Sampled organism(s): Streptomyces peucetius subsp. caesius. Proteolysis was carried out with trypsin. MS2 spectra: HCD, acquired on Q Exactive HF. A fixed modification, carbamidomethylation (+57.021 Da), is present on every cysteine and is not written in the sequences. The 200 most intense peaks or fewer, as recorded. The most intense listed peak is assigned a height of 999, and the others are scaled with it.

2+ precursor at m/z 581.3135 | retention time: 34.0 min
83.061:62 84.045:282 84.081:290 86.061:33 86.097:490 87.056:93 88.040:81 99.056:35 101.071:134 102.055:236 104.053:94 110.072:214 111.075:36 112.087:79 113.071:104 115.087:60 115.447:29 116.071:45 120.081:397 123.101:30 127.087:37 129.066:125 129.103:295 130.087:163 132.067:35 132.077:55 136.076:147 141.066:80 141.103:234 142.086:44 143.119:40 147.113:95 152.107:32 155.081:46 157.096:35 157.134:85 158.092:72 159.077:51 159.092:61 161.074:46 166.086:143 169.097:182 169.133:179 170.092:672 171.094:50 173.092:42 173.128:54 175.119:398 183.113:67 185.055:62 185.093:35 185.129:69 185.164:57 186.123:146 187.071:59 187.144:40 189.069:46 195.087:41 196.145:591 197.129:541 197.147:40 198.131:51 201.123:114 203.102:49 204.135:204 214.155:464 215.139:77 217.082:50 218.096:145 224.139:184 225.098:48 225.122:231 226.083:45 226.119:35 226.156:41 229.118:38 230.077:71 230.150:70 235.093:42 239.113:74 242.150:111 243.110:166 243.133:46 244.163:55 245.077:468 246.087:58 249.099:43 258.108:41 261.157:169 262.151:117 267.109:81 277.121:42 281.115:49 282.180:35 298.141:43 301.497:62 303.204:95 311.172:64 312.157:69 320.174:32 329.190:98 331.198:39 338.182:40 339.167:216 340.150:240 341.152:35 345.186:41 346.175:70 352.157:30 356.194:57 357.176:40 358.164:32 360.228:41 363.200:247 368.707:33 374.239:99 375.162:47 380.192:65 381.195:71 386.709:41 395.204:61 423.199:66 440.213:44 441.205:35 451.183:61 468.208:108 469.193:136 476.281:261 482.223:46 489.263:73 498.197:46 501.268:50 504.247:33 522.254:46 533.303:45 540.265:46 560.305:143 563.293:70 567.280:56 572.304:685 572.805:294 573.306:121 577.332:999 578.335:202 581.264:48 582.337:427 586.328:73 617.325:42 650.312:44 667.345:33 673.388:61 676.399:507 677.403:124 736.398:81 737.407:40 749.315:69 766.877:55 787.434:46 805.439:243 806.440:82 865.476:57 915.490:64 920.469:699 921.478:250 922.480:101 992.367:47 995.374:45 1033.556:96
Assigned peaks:
m/z 175.119: y1
m/z 262.151: y2
m/z 363.200: y3
m/z 476.281: y4
m/z 577.332: y5
m/z 676.399: y6
m/z 805.439: y7
m/z 920.469: y8
m/z 1033.556: y9
m/z 242.150: b2
m/z 357.176: b3
m/z 158.092: y1-NH3
m/z 345.186: y3-H2O
m/z 346.175: y3-NH3
m/z 560.305: y5-NH3
m/z 787.434: y7-H2O
m/z 224.139: b2-H2O
m/z 225.122: b2-NH3
m/z 339.167: b3-H2O
m/z 340.150: b3-NH3
m/z 468.208: b4-H2O
m/z 469.193: b4-NH3
m/z 567.280: b5-H2O
m/z 101.071: a1
m/z 214.155: a2
m/z 572.304: parent-H2O 2+
m/z 173.128: internal VT-CO
m/z 183.113: internal VT-H2O
m/z 187.144: internal TL-CO
m/z 197.129: internal TL-H2O
m/z 201.123: internal VT
m/z 215.139: internal TL
m/z 217.082: internal DE-CO
m/z 229.118: internal LD
m/z 245.077: internal DE
m/z 84.045: Imm-E-H2O
m/z 86.097: Imm-L/I
m/z 88.040: Imm-D
m/z 102.055: Imm-E
m/z 112.087: Imm-R-NH3
m/z 198.131: internal TL-H2O isotope
m/z 341.152: b3-NH3 isotope
m/z 572.805: parent-H2O 2+ isotope
m/z 573.306: parent-H2O 2+ 2nd isotope
m/z 578.335: y5 isotope
m/z 677.403: y6 isotope
m/z 806.440: y7 isotope
m/z 921.478: y8 isotope
m/z 922.480: y8 2nd isotope
ID: QLDEVTLTSR
Est. probability: 99%
Other contenders: none
PTMs: none
Precursor error: +7.5 ppm
Matched intensity: 50%
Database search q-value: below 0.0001
From protein: ornithine aminotransferase (rocD, A0ABY6IER2)
Position in protein: 76-85
Organism: Streptomyces peucetius
Precursor neutral mass: 1160.612 Da